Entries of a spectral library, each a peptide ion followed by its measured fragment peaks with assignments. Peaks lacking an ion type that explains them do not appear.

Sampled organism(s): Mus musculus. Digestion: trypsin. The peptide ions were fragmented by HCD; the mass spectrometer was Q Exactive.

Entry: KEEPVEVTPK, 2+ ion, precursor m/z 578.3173
84.082|100 [imm(K-NH3)]
129.102|89 [y1-H2O]
130.086|7 [y1-NH3]
147.113|35 [y1]
240.134|11 [b2-H2O]
244.166|50 [y2]
345.212|10 [y3]
769.437|11 [y7]
880.479|8 [y8-H2O]
898.483|25 [y8]
1027.524|23 [y9]
How sure: 99%